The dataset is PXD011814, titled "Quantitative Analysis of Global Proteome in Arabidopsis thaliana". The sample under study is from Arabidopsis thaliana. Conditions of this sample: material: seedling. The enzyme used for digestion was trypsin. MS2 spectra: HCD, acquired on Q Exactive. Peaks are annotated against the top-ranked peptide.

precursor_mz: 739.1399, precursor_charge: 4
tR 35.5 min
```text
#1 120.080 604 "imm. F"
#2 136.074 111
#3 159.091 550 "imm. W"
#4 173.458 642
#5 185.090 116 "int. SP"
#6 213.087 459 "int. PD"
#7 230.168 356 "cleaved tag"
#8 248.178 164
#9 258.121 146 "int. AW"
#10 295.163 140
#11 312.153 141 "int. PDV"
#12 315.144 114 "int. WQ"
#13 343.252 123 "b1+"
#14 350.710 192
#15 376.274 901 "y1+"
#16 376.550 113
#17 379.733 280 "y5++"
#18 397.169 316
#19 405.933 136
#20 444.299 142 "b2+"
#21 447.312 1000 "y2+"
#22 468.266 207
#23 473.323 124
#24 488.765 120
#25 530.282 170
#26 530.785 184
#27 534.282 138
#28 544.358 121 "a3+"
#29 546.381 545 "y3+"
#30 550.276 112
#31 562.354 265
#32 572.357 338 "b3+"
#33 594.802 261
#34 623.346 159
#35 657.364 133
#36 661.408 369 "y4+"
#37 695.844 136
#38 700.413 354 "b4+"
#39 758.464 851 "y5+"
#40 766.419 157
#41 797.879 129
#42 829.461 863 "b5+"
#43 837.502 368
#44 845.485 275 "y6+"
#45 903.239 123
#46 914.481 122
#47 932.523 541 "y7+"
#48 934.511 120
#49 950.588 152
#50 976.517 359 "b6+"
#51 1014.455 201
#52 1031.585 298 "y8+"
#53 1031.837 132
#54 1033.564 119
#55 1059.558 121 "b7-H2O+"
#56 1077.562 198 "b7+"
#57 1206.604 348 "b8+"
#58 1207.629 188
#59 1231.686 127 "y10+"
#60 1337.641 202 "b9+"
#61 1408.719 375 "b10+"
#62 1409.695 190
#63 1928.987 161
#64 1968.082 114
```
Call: (+229.16)-LTQQEFTEMAWQSIVSSPDVAK(+229.16)
Assignment confidence: near certain
Modified residues: a TMT 6/10/11-plex tag on the N-terminus and a TMT 6/10/11-plex tag on K22 | Molecular formula: C126[13C]8H211N29[15N]2O41S | Monoisotopic mass: 2952.5309 Da | Mass error: -0.1 ppm | Explained intensity: 65% | Cleavages seen: 19 of 21 | Residues the ladder does not order: W11-Q12, S13-I14